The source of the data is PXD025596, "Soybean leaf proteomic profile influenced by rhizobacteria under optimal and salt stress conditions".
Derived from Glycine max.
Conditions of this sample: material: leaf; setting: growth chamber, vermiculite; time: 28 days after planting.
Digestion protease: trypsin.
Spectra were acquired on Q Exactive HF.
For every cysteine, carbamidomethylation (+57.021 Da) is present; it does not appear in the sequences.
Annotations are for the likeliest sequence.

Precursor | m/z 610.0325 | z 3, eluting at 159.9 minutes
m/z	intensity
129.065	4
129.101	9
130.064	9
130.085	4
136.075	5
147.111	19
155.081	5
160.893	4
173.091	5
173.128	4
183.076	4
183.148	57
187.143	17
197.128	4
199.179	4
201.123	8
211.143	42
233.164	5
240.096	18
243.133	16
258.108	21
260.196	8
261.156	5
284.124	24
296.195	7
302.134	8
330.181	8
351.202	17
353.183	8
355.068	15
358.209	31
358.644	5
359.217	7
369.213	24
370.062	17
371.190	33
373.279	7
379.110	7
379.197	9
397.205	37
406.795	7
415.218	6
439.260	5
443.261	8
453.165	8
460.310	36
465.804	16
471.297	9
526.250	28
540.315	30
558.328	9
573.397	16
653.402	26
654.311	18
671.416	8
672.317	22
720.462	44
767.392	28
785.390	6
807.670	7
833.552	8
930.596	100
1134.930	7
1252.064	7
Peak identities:
ion	m/z
y1-H2O	129.10
y1-NH3	130.09
y1	147.11
a2	173.09
int LS-CO	173.13
b2-H2O	183.08
int LP-CO	183.15
y3++	187.14
int LS	201.12
int LP	211.14
int IF-CO	233.16
int EQ-H2O	240.10
int IE	243.13
int EQ	258.11
y2	260.20
int IF	261.16
b3-H2O	284.12
b3	302.13
int IEQ-H2O	353.18
int PIF	358.21
int IEQ	371.19
y3	373.28
b4-H2O	397.21
b4	415.22
y4	460.31
y8++	465.80
int LPIF	471.30
b5-H2O	526.25
int PIFLS	558.33
y5	573.40
b6-H2O	654.31
b6	672.32
y6	720.46
b7-H2O	767.39
y7	833.55
y8	930.60
Call: EATIEQLLPIFLSLLK
Estimated probability: 99%
Modified residues: none
Elemental formula: C87H146N18O24
Intensity explained: 73%
Residues whose order the peaks leave open: E1-T3, E5-Q6